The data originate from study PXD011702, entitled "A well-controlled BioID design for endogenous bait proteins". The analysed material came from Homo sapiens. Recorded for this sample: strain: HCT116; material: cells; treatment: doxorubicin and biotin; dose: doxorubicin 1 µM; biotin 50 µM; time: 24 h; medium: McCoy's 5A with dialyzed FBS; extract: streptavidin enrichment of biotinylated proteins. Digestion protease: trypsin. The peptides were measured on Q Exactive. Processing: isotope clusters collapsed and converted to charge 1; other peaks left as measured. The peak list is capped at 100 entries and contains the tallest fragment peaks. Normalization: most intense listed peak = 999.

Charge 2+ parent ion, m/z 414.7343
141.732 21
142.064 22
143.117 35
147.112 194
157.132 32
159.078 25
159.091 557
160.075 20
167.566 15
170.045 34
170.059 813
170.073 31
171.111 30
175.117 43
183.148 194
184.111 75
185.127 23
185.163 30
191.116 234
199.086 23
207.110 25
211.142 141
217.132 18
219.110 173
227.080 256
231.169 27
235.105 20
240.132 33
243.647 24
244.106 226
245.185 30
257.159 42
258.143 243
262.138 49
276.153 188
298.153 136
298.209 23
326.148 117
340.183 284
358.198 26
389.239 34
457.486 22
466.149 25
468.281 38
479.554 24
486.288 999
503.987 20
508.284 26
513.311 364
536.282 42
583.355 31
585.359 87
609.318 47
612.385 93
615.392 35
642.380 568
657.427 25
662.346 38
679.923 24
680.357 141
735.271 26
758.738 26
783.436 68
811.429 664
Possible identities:
* WGVPIEK (0.99)
Mods: none | Elemental formula: C40H61N9O10 | Monoisotopic mass: 827.4541 Da | Precursor error: -0.1 ppm | Share of listed intensity explained: 43% | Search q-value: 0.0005 | Neutral mass: 827.454 Da | Residues whose order the peaks leave open: none
What each peak is:
147.112,y1
159.091,Imm-W
243.647,y4++
244.106,b2
258.143,y2-H2O
276.153,y2
340.183,internal-PIE
389.239,y3
468.281,y4-H2O
486.288,y4
585.359,y5
642.380,y6